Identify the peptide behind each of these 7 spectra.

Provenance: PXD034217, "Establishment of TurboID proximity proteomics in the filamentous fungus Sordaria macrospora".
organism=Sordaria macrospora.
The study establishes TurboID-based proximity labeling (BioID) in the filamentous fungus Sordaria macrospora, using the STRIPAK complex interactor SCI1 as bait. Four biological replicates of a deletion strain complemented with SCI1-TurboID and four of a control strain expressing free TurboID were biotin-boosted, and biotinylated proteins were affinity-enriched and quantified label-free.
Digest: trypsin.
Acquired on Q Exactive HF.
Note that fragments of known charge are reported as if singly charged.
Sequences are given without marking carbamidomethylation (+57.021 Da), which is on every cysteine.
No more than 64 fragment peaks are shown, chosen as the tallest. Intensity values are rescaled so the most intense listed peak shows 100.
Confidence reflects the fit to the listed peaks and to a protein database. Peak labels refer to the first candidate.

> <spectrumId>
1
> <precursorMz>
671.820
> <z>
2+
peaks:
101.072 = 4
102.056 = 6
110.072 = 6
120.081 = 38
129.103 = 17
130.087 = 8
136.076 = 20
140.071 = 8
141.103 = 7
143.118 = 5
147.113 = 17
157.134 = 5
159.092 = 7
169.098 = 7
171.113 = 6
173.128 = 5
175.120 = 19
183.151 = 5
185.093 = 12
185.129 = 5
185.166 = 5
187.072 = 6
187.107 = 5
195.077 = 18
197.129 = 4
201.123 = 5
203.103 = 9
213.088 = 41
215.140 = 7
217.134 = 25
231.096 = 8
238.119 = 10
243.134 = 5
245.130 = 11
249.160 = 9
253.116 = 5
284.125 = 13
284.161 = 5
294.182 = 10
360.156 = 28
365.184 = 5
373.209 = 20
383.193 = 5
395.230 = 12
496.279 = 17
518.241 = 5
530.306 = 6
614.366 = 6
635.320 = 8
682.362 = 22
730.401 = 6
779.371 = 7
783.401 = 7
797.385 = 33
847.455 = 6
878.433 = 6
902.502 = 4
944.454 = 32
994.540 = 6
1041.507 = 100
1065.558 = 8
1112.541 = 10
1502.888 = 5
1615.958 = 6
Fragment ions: {"147.113": "y1 +K", "294.182": "y2 +F", "395.230": "y3 +T", "496.279": "y4 +T", "682.362": "y5 +W", "797.385": "y6 +D", "944.454": "y7 +F", "1041.507": "y8 +P", "1112.541": "y9 +A", "231.096": "b2 +ET", "129.103": "y1-H2O", "130.087": "y1-NH3", "779.371": "y6-H2O", "213.088": "b2-H2O", "284.125": "b3-H2O", "102.056": "a1", "203.103": "a2", "141.103": "int. AP-CO", "169.098": "int. AP", "217.134": "int. PF-CO", "245.130": "int. PF", "360.156": "int. PFD", "120.081": "immonium F", "159.092": "immonium W"}
Likeliest peptide: ETAPFDWTTFK 99%
Monoisotopic mass: 1341.6241 Da
Intensity explained: 62%
Bond coverage: 9 of 10
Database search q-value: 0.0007
Source protein: Glutathione reductase (SMACR_04094, A0A8S8ZM05)
Protein positions: 114-124

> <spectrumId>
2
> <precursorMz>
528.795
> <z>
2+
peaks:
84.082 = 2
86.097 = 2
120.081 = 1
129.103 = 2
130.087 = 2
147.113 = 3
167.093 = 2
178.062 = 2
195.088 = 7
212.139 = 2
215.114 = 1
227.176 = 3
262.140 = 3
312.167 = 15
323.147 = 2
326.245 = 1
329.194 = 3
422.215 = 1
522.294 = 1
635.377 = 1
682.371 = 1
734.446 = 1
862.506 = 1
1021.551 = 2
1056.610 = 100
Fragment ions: {"147.113": "y1 +K", "262.140": "y2 +D", "522.294": "y4 +FI", "635.377": "y5 +L", "734.446": "y6 +V", "862.506": "y7 +Q", "195.088": "b2 +GH", "323.147": "b3 +Q", "422.215": "b4 +V", "682.371": "b6 +LF", "129.103": "y1-H2O", "130.087": "y1-NH3", "167.093": "a2", "84.082": "immonium K-NH3", "86.097": "immonium L/I", "120.081": "immonium F"}
Likeliest peptide: GHQVLFIDK 99%
Monoisotopic mass: 1055.5764 Da
Intensity explained: 21%
Bond coverage: 7 of 8
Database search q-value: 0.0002
Source protein: histidine kinase (SMACR_00616, A0A8S8ZHC5)
Protein positions: 956-964

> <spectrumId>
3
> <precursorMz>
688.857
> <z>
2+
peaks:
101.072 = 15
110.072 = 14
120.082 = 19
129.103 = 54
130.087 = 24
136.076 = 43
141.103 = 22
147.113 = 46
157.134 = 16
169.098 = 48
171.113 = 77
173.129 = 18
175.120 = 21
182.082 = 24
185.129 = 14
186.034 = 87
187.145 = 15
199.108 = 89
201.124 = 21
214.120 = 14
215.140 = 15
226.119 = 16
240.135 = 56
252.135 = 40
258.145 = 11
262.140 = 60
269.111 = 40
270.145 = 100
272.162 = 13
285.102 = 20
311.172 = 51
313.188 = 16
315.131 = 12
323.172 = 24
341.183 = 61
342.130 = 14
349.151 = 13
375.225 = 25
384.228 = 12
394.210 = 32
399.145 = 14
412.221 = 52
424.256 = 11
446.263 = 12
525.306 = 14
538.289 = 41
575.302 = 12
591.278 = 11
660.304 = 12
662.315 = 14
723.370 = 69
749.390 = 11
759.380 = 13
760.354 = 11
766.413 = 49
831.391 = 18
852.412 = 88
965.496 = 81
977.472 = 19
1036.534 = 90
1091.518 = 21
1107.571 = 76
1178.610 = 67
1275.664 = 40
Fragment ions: {"147.113": "y1 +K", "262.140": "y2 +D", "375.225": "y3 +I", "538.289": "y4 +Y", "723.370": "y6 +GQ", "852.412": "y7 +E", "965.496": "y8 +I", "1036.534": "y9 +A", "1107.571": "y10 +A", "1178.610": "y11 +A", "1275.664": "y12 +P", "199.108": "b2 +TP", "270.145": "b3 +A", "341.183": "b4 +A", "412.221": "b5 +A", "525.306": "b6 +I", "129.103": "y1-H2O", "130.087": "y1-NH3", "252.135": "b3-H2O", "323.172": "b4-H2O", "394.210": "b5-H2O", "171.113": "a2", "313.188": "a4", "384.228": "a5", "141.103": "int. PA-CO", "157.134": "int. AI-CO", "169.098": "int. PA", "185.129": "int. AI", "214.120": "int. AAA", "240.135": "int. PAA", "311.172": "int. PAAA", "315.131": "int. EGQ", "349.151": "int. GQY", "424.256": "int. PAAAI", "101.072": "immonium Q", "136.076": "immonium Y"}
Likeliest peptide: TPAAAIEGQYIDK 99%
Monoisotopic mass: 1375.6983 Da
Intensity explained: 74%
Bond coverage: 11 of 12
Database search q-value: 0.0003
Source protein: Small ribosomal subunit protein uS17 N-terminal domain-containing protein (SMACR_02834, A0A8S8ZVD6)
Protein positions: 49-61

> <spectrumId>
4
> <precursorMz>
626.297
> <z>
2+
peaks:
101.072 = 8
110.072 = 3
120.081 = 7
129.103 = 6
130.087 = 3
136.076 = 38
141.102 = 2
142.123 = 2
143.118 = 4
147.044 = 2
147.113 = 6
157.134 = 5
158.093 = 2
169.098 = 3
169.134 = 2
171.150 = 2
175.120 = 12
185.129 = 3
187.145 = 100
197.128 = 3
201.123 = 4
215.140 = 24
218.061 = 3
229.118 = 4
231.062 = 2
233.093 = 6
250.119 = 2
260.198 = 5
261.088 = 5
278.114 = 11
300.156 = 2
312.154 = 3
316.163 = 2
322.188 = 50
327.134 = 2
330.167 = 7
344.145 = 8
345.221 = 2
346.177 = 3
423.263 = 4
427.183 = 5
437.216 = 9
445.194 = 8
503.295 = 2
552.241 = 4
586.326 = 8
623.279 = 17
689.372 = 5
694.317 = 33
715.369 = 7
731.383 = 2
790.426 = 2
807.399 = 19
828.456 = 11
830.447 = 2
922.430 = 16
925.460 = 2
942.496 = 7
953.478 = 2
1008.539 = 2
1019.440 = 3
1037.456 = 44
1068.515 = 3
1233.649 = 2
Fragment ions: {"175.120": "y1 +R", "322.188": "y2 +F", "437.216": "y3 +D", "552.241": "y4 +D", "623.279": "y5 +A", "694.317": "y6 +A", "807.399": "y7 +L", "922.430": "y8 +D", "1037.456": "y9 +D", "215.140": "b2 +TL", "330.167": "b3 +D", "445.194": "b4 +D", "158.093": "y1-NH3", "1019.440": "y9-H2O", "197.128": "b2-H2O", "312.154": "b3-H2O", "427.183": "b4-H2O", "187.145": "a2", "157.134": "int. LA-CO", "185.129": "int. LA", "201.123": "int. LD-CO", "229.118": "int. LD", "231.062": "int. DD", "300.156": "int. DLA", "344.145": "int. LDD", "120.081": "immonium F"}
Likeliest peptide: TLDDLAADDFR 99%
Monoisotopic mass: 1250.5779 Da
Intensity explained: 68%
Bond coverage: 9 of 10
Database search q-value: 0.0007

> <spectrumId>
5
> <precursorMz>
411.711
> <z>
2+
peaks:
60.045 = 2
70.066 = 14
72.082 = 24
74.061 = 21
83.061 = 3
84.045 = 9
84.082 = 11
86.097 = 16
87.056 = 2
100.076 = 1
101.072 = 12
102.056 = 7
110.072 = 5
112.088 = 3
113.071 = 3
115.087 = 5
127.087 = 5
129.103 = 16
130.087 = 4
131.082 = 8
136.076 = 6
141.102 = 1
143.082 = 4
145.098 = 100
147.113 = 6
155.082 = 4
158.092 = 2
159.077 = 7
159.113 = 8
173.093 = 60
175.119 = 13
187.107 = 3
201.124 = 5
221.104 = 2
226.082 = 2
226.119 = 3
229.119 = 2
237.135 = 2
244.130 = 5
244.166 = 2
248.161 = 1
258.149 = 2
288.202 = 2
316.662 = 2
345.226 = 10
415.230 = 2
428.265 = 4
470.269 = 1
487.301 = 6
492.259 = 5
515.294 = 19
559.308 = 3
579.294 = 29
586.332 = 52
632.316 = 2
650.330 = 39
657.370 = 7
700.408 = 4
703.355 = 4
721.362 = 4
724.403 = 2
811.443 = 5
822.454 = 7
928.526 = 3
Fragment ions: {"175.119": "y1 +R", "288.202": "y2 +I", "345.226": "y3 +G", "492.259": "y4 +M[Oxidation]", "579.294": "y5 +S", "650.330": "y6 +A", "721.362": "y7 +A", "173.093": "b2 +TA", "244.130": "b3 +A", "158.092": "y1-NH3", "428.265": "y4-CH4SO", "515.294": "y5-CH4SO", "586.332": "y6-CH4SO", "632.316": "y6-H2O", "316.662": "y6-H2O++", "657.370": "y7-CH4SO", "703.355": "y7-H2O", "155.082": "b2-H2O", "226.119": "b3-H2O", "74.061": "a1", "145.098": "a2", "115.087": "int. AA-CO", "131.082": "int. AS-CO", "143.082": "int. AA", "159.077": "int. AS", "60.045": "immonium S", "86.097": "immonium L/I", "112.088": "immonium R-NH3"}
Likeliest peptide: TAASM[Oxidation]GIR 99%
Monoisotopic mass: 821.4065 Da
Intensity explained: 69%
Bond coverage: 7 of 7
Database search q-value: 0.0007
Source protein: Uncharacterized protein (SMACR_01282, A0A8S8ZXI4)
Protein positions: 71-78

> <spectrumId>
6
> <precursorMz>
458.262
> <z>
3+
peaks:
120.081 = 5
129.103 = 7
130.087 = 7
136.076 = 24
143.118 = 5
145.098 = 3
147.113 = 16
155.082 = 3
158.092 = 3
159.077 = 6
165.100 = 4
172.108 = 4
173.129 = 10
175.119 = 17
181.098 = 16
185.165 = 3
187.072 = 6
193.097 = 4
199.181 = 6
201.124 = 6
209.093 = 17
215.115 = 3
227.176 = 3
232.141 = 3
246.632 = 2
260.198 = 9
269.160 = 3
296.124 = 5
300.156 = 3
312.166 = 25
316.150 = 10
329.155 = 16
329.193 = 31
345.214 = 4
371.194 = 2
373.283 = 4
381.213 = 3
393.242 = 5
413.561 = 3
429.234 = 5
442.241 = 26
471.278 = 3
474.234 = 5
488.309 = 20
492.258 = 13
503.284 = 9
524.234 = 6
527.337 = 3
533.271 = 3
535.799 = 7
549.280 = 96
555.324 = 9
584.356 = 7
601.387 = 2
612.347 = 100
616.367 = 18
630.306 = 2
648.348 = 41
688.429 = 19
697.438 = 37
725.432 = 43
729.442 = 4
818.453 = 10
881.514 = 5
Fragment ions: {"175.119": "y1 +R", "232.141": "y2 +G", "329.193": "y3 +P", "165.100": "y3++", "492.258": "y4 +Y", "246.632": "y4++", "549.280": "y5 +G", "648.348": "y6 +V", "818.453": "y8 +GI", "329.155": "b3 +RGD", "442.241": "b4 +I", "555.324": "b5 +I", "612.347": "b6 +G", "725.432": "b7 +I", "881.514": "b9 +VG", "158.092": "y1-NH3", "215.115": "y2-NH3", "312.166": "y3-NH3", "269.160": "b5-H2O++", "584.356": "a6", "697.438": "a7", "155.082": "int. PG", "199.181": "int. II-CO", "227.176": "int. II", "136.076": "immonium Y"}
Likeliest peptide: RGDIIGIVGYPGR 99%
Monoisotopic mass: 1371.7623 Da
Intensity explained: 67%
Bond coverage: 10 of 12
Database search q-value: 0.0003
Source protein: lysine--tRNA ligase (SMACR_01083, A0A8S8ZWU0)
Protein positions: 188-200

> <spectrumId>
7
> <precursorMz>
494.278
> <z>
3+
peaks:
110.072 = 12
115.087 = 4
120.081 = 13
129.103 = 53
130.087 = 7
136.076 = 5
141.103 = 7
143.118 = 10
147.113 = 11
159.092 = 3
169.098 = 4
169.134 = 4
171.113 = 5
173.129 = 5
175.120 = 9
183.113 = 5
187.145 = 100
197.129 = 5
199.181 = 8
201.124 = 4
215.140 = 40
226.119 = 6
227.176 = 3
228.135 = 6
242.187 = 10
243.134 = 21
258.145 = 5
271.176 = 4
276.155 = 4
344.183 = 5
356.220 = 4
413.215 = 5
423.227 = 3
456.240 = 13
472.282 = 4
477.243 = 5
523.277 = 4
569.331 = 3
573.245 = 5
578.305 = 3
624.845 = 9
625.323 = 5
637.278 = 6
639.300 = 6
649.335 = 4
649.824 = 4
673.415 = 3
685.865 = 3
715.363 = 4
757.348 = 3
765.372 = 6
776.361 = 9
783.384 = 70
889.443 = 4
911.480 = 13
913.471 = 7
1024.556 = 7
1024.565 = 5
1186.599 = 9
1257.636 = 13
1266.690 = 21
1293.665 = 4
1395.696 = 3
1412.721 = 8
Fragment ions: {"147.113": "y1 +K", "276.155": "y2 +E", "413.215": "y3 +H", "573.245": "y4 +C", "783.384": "y6 +PL", "911.480": "y7 +K", "456.240": "y7++", "1024.565": "y8 +I", "569.331": "y9++ +I", "1266.690": "y10 +E", "215.140": "b2 +TL", "344.183": "b3 +E", "129.103": "y1-H2O", "130.087": "y1-NH3", "258.145": "y2-H2O", "765.372": "y6-H2O", "624.845": "y10-H2O++", "197.129": "b2-H2O", "187.145": "a2", "199.181": "int. II-CO", "227.176": "int. II", "242.187": "int. IK", "243.134": "int. LE", "356.220": "int. LEI", "637.278": "int. PLCHE", "110.072": "immonium H"}
Likeliest peptide: TLEIIKPLCHEK 99%
Monoisotopic mass: 1479.8119 Da
Intensity explained: 68%
Bond coverage: 9 of 11
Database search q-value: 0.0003
Source protein: Porphobilinogen deaminase (SMACR_07975, A0A8S8ZMP3)
Protein positions: 225-236